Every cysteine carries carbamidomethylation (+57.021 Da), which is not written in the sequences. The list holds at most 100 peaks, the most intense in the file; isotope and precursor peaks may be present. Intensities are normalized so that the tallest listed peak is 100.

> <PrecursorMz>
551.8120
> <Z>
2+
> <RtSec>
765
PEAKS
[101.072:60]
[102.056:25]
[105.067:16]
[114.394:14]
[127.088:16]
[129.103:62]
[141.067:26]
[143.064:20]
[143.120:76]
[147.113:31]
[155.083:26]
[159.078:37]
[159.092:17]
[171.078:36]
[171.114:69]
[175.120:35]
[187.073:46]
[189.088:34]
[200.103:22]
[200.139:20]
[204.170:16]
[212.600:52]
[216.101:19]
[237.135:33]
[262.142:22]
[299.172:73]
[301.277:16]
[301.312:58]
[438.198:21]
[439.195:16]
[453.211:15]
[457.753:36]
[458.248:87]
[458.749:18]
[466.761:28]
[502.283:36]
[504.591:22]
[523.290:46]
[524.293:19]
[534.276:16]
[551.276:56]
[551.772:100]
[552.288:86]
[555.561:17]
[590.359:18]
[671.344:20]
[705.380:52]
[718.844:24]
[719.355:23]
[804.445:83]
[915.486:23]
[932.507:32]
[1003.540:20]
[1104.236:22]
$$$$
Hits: {"VAQVDSLKDK": "firm, 99%"}
Modified residues: none | Elemental formula: C47H83N13O17 | Matched intensity: 44% | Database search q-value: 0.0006 | Species: Homo sapiens
Explained peaks: {"101.072": "Q immonium", "129.103": "y1-H2O", "143.120": "a2", "147.113": "y1", "171.114": "b2", "200.103": "internal-AQ", "262.142": "y2", "299.172": "b3", "457.753": "y8-H2O 2+", "458.248": "y8-NH3 2+", "458.749": "y8-NH3 2+ 13C", "466.761": "y8 2+", "502.283": "y9 2+", "590.359": "y5", "705.380": "y6", "804.445": "y7", "915.486": "y8-NH3", "932.507": "y8", "1003.540": "y9"}

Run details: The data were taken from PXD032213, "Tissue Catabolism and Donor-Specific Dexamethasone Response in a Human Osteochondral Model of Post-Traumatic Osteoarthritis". Sample origin: Homo sapiens. The sample: material: explant culture medium; clinical group: normal (Collins grade 0-1); treatment: no treatment; time: pooled medium days 3-21; medium: low-glucose phenol red-free DMEM. Proteins were cut into peptides with trypsin. Mass spectrometer Q Exactive HF-X, fragmentation HCD.